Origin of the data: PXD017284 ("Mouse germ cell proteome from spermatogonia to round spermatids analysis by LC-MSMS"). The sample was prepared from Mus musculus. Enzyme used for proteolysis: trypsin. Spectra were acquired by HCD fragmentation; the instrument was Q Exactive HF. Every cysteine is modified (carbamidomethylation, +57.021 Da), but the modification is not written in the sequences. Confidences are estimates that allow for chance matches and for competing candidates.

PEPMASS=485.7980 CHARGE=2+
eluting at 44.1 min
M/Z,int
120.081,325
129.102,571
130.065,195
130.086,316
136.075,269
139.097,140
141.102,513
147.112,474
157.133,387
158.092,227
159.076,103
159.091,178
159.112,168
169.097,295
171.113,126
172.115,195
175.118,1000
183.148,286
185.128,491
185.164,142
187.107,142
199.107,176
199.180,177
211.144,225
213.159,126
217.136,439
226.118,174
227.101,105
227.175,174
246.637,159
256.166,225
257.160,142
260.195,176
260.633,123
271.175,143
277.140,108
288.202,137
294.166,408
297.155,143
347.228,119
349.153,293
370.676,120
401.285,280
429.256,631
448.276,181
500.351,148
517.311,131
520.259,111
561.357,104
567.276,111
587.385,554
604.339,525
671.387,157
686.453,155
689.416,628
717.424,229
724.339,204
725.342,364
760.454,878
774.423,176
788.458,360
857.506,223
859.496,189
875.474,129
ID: LPAGALTSIK [confident, 99%]
Modified residues: none
Molecular formula: C44H79N11O13
Calculated mass: 969.5859 Da
Precursor error: -4.6 ppm
Share of listed intensity explained: 30%
Neutral mass: 969.581 Da
Order not shown by the fragments: G4-A5
Annotation: 760.454: y8 | 429.256: y9²⁺ | 689.416: y7 | 129.102: y1-H2O | 147.112: y1 | 130.086: y1-NH3 | 183.148: a2 | 211.144: b2 | 857.506: y9 | 448.276: y4 | 260.195: y2 | 226.118: internal PAG | 297.155: internal PAGA | 347.228: y3 | 561.357: y5